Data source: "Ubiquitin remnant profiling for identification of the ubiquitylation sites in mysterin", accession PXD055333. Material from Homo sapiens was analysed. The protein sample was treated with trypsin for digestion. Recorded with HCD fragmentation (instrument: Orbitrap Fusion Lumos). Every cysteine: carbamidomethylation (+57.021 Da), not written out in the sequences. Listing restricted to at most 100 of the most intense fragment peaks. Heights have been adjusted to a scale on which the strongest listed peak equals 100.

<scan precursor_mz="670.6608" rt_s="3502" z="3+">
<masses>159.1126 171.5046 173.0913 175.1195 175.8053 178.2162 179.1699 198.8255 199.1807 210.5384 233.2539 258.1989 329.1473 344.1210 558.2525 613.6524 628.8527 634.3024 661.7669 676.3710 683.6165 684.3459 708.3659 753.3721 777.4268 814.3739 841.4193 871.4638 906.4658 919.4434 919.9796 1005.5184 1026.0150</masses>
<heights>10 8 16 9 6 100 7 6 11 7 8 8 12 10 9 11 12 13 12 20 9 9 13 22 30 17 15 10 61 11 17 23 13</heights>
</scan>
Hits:
* AEQWNVNYVETSAK[+114.0429]TR (fairly high)
Formula: C86H132N26O30
Explained intensity: 34%
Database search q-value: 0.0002
From protein: Ras-related protein Ral-A (RALA, P11233)
Residues: 146-161
Protein's organism: Homo sapiens
Precursor neutral mass: 2008.961 Da
Order taken from the database: A1-Q3, W4-Y8, S12-T15
Fragment ions: y1 +R at 175.12; y5 at 676.37; y6 +T at 777.43; y7 +E at 906.47; y8 +V at 1005.52; y13(2+) at 841.42; b3 +AEQ at 329.15; a2 at 173.09